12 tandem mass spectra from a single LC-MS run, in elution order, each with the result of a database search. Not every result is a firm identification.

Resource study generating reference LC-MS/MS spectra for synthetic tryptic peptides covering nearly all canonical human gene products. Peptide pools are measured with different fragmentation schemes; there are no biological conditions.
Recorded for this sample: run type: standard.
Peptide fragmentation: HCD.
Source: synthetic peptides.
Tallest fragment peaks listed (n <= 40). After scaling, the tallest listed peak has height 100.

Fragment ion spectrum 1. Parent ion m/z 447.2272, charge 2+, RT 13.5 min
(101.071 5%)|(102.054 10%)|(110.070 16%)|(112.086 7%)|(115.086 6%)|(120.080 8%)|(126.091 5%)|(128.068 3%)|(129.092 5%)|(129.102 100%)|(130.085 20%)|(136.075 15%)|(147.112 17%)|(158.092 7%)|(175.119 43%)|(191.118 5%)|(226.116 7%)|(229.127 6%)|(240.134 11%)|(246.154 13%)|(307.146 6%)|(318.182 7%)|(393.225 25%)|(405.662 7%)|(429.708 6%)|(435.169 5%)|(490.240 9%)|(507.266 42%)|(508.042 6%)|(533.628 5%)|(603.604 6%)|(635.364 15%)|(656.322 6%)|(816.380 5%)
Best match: EEKNFAR [confident]
Marked peaks: 175.119 is y1 | 246.154 is y2 | 393.225 is y3 | 507.266 is y4 | 635.364 is y5 | 318.182 is y5^2 | 158.092 is y1-NH3 | 229.127 is y2-NH3 | 490.240 is y4-NH3 | 102.054 is a1 | 112.086 is Imm-R-NH3 | 120.080 is Imm-F

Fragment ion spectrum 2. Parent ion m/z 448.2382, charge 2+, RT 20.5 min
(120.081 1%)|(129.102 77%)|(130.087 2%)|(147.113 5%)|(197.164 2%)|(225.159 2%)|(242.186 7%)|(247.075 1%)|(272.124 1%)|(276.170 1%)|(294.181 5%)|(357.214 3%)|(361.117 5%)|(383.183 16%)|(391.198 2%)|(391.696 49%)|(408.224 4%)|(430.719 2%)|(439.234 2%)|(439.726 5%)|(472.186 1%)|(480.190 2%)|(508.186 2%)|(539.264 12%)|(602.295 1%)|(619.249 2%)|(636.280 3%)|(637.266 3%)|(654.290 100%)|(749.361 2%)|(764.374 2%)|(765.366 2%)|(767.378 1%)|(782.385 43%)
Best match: IKDMNFK [confident]
Marked peaks: 147.113 is y1 | 294.181 is y2 | 408.224 is y3 | 539.264 is y4 | 654.290 is y5 | 782.385 is y6 | 391.696 is y6^2 | 242.186 is b2 | 357.214 is b3 | 602.295 is b5 | 749.361 is b6 | 129.102 is y1-H2O | 130.087 is y1-NH3 | 276.170 is y2-H2O | 391.198 is y3-NH3 | 636.280 is y5-H2O | 637.266 is y5-NH3 | 764.374 is y6-H2O | 765.366 is y6-NH3 | 383.183 is y6-NH3^2 | 225.159 is b2-NH3 | 439.234 is prec-H2O^2 | 439.726 is prec-NH3^2 | 247.075 is internal DM | 361.117 is internal DMN | 508.186 is internal DMNF | 120.081 is Imm-F

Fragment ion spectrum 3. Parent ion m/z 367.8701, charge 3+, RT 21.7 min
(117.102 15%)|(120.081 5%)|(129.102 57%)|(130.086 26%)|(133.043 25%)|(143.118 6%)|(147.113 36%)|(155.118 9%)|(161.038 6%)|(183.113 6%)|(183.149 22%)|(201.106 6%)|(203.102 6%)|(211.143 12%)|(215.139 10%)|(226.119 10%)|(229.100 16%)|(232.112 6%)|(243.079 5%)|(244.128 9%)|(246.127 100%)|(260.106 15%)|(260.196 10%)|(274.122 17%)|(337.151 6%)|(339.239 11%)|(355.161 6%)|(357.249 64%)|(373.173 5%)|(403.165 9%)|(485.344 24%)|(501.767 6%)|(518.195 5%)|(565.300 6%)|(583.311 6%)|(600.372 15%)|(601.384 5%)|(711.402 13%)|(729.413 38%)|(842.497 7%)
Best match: VC[+57.0215]LEDKPIK [confident]
Marked peaks: 147.113 is y1 | 260.196 is y2 | 357.249 is y3 | 485.344 is y4 | 600.372 is y5 | 729.413 is y6 | 842.497 is y7 | 501.767 is y8^2 | 260.106 is b2 | 129.102 is y1-H2O | 130.086 is y1-NH3 | 339.239 is y3-H2O | 711.402 is y6-H2O | 232.112 is a2 | 355.161 is internal EDK-H2O | 373.173 is internal EDK | 403.165 is internal C[+57.0215]LE | 133.043 is Imm-C(cam)

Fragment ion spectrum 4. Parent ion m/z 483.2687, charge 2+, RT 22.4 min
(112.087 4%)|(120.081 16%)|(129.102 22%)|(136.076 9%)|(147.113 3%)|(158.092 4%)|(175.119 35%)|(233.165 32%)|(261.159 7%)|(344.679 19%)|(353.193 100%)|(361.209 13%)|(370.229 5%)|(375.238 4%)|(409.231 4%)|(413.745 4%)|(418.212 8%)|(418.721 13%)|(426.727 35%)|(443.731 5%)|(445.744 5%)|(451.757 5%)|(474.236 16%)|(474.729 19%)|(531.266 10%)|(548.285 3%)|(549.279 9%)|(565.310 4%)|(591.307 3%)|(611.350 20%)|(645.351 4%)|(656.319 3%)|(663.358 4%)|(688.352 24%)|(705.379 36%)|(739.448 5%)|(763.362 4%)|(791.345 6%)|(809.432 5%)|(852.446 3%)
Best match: IFPNYRR [likely]
Marked peaks: 175.119 is y1 | 705.379 is y5 | 353.193 is y5^2 | 852.446 is y6 | 426.727 is y6^2 | 261.159 is b2 | 158.092 is y1-NH3 | 688.352 is y5-NH3 | 344.679 is y5-NH3^2 | 418.212 is y6-NH3^2 | 233.165 is a2 | 531.266 is internal PNYR | 112.087 is Imm-R-NH3 | 120.081 is Imm-F | 136.076 is Imm-Y

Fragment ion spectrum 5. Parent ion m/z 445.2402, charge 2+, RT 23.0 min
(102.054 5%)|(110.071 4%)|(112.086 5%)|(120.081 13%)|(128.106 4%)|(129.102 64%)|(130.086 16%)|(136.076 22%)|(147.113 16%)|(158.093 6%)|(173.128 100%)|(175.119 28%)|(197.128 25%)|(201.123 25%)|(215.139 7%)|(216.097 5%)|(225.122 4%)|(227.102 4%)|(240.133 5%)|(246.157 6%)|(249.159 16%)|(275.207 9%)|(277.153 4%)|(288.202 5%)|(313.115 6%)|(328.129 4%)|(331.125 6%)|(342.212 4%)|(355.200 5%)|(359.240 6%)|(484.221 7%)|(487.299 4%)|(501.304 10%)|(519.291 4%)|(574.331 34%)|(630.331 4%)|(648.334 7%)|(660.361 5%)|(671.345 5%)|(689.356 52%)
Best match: SLDSQLAR [confident]
Marked peaks: 175.119 is y1 | 246.157 is y2 | 359.240 is y3 | 487.299 is y4 | 574.331 is y5 | 689.356 is y6 | 201.123 is b2 | 158.093 is y1-NH3 | 342.212 is y3-NH3 | 671.345 is y6-H2O | 173.128 is a2 | 216.097 is internal SQ | 313.115 is internal DSQ-H2O | 331.125 is internal DSQ | 112.086 is Imm-R-NH3

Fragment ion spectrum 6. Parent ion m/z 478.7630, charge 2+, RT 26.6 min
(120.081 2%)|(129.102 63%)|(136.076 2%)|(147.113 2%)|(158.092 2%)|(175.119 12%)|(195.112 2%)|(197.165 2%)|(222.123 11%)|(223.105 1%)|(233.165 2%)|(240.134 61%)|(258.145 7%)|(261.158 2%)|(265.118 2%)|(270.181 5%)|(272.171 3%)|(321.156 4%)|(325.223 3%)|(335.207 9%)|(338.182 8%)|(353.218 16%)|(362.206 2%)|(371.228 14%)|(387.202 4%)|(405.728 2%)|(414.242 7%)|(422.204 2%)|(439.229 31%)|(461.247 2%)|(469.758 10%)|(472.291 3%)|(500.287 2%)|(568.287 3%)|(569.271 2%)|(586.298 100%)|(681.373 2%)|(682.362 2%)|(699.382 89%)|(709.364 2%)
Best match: EKIFTYR [confident]
Marked peaks: 175.119 is y1 | 338.182 is y2 | 439.229 is y3 | 586.298 is y4 | 699.382 is y5 | 414.242 is y6^2 | 258.145 is b2 | 371.228 is b3 | 158.092 is y1-NH3 | 321.156 is y2-NH3 | 422.204 is y3-NH3 | 568.287 is y4-H2O | 569.271 is y4-NH3 | 681.373 is y5-H2O | 405.728 is y6-NH3^2 | 240.134 is b2-H2O | 353.218 is b3-H2O | 500.287 is b4-H2O | 469.758 is prec-H2O^2 | 233.165 is internal IF-CO | 261.158 is internal IF | 265.118 is internal TY | 362.206 is internal IFT | 120.081 is Imm-F | 136.076 is Imm-Y

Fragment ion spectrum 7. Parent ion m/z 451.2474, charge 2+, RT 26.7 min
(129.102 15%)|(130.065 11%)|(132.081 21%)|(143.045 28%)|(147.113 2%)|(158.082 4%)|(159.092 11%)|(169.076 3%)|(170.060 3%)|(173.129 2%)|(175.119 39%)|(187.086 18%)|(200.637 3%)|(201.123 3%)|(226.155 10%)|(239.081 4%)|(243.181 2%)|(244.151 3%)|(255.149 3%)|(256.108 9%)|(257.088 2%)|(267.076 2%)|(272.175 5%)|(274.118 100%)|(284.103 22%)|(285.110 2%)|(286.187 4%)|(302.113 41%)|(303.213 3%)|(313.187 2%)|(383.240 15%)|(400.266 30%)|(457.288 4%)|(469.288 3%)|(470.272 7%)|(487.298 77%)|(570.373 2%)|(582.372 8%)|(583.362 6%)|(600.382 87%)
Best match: DWLSPKR [confident]
Marked peaks: 175.119 is y1 | 303.213 is y2 | 400.266 is y3 | 487.298 is y4 | 244.151 is y4^2 | 600.382 is y5 | 302.113 is b2 | 286.187 is y2-NH3 | 383.240 is y3-NH3 | 469.288 is y4-H2O | 470.272 is y4-NH3 | 582.372 is y5-H2O | 284.103 is b2-H2O | 274.118 is a2 | 173.129 is internal LS-CO | 201.123 is internal LS | 226.155 is internal PK | 313.187 is internal SPK | 159.092 is Imm-W

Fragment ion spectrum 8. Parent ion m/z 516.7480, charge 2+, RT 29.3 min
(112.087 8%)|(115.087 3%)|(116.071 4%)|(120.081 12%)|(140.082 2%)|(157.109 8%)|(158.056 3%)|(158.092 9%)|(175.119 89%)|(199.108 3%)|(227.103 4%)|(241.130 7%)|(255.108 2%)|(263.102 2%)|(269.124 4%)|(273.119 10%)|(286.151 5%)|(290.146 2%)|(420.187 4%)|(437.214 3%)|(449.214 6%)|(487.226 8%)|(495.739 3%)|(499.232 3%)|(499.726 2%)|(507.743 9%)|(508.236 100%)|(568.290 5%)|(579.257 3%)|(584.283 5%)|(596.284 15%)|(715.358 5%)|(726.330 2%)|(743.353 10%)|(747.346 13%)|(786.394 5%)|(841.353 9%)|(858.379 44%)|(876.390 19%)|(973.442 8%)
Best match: REYFFDR [confident]
Marked peaks: 175.119 is y1 | 290.146 is y2 | 437.214 is y3 | 584.283 is y4 | 747.346 is y5 | 876.390 is y6 | 286.151 is b2 | 449.214 is b3 | 596.284 is b4 | 743.353 is b5 | 858.379 is b6 | 157.109 is y1-H2O | 158.092 is y1-NH3 | 273.119 is y2-NH3 | 420.187 is y3-NH3 | 269.124 is b2-NH3 | 579.257 is b4-NH3 | 726.330 is b5-NH3 | 841.353 is b6-NH3 | 568.290 is a4 | 715.358 is a5 | 507.743 is prec-H2O^2 | 508.236 is prec-NH3^2 | 263.102 is internal FD | 112.087 is Imm-R-NH3 | 120.081 is Imm-F

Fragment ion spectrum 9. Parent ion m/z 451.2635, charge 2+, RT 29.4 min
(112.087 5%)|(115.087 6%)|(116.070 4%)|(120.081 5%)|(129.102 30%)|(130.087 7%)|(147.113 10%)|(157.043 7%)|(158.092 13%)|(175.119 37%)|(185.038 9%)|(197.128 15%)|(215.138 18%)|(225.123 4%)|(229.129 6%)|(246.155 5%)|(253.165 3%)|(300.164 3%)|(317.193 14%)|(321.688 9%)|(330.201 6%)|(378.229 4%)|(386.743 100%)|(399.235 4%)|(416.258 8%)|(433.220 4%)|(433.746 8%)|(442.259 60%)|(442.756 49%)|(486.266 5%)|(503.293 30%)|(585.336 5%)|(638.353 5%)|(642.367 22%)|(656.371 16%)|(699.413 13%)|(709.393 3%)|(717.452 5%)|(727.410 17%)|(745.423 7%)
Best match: EIRSVAAR [confident]
Marked peaks: 175.119 is y1 | 246.155 is y2 | 317.193 is y3 | 416.258 is y4 | 503.293 is y5 | 330.201 is y6^2 | 386.743 is y7^2 | 399.235 is b3 | 486.266 is b4 | 585.336 is b5 | 656.371 is b6 | 727.410 is b7 | 158.092 is y1-NH3 | 229.129 is y2-NH3 | 300.164 is y3-NH3 | 642.367 is y6-NH3 | 321.688 is y6-NH3^2 | 378.229 is y7-NH3^2 | 225.123 is b2-H2O | 709.393 is b7-H2O | 215.138 is a2 | 699.413 is a7 | 442.259 is prec-H2O^2 | 112.087 is Imm-R-NH3

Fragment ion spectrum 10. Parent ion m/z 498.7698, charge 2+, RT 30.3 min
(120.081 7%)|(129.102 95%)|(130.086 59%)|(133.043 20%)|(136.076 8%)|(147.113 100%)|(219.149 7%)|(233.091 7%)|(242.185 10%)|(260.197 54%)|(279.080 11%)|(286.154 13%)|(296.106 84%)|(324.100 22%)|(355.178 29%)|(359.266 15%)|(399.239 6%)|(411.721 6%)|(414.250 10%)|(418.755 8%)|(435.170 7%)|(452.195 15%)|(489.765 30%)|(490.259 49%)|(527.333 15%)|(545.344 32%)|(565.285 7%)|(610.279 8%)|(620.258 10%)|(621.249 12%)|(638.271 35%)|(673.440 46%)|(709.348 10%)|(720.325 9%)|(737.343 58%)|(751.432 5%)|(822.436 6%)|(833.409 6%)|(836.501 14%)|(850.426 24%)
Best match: C[+57.0215]YKWVLK [confident]
Marked peaks: 147.113 is y1 | 260.197 is y2 | 359.266 is y3 | 545.344 is y4 | 673.440 is y5 | 836.501 is y6 | 418.755 is y6^2 | 324.100 is b2 | 452.195 is b3 | 638.271 is b4 | 737.343 is b5 | 850.426 is b6 | 129.102 is y1-H2O | 130.086 is y1-NH3 | 242.185 is y2-H2O | 527.333 is y4-H2O | 435.170 is b3-NH3 | 620.258 is b4-H2O | 621.249 is b4-NH3 | 133.043 is a1 | 296.106 is a2 | 610.279 is a4 | 709.348 is a5 | 822.436 is a6 | 489.765 is prec-H2O^2 | 490.259 is prec-NH3^2 | 286.154 is internal WV | 399.239 is internal WVL | 414.250 is internal KWV | 136.076 is Imm-Y

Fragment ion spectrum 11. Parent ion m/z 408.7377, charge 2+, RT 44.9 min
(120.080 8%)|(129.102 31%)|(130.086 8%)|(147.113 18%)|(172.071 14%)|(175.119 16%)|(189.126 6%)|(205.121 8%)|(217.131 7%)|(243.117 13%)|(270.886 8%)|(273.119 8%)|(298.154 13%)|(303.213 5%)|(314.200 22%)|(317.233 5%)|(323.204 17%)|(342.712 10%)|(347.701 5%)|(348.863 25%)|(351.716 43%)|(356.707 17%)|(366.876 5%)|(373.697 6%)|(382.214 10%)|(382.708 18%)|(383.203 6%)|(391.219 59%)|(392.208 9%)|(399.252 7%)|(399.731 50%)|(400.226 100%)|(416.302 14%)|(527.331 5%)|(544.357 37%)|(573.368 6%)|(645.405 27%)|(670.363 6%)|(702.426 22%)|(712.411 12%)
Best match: NGTQLRK [confident]
Marked peaks: 147.113 is y1 | 303.213 is y2 | 416.302 is y3 | 544.357 is y4 | 645.405 is y5 | 323.204 is y5^2 | 702.426 is y6 | 351.716 is y6^2 | 172.071 is b2 | 273.119 is b3 | 670.363 is b6 | 129.102 is y1-H2O | 130.086 is y1-NH3 | 527.331 is y4-NH3 | 314.200 is y5-H2O^2 | 342.712 is y6-H2O^2 | 399.731 is prec-H2O^2 | 400.226 is prec-NH3^2

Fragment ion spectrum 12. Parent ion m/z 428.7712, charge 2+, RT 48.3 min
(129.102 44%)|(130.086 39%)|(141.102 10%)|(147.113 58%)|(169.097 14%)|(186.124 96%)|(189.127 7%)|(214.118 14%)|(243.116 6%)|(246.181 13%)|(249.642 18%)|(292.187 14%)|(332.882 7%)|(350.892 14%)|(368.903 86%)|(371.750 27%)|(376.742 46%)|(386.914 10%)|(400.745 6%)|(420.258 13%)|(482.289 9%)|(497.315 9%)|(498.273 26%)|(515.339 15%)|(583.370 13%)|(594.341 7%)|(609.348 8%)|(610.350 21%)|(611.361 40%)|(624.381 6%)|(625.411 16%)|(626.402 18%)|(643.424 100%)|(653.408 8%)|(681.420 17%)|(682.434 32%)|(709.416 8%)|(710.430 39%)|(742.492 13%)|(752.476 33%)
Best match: NVQRLVK [probable]
Marked peaks: 147.113 is y1 | 246.181 is y2 | 643.424 is y5 | 742.492 is y6 | 371.750 is y6^2 | 214.118 is b2 | 498.273 is b4 | 249.642 is b4^2 | 611.361 is b5 | 710.430 is b6 | 129.102 is y1-H2O | 130.086 is y1-NH3 | 626.402 is y5-NH3 | 594.341 is b5-NH3 | 186.124 is a2 | 583.370 is a5 | 682.434 is a6 | 420.258 is prec-NH3^2 | 497.315 is internal VQRL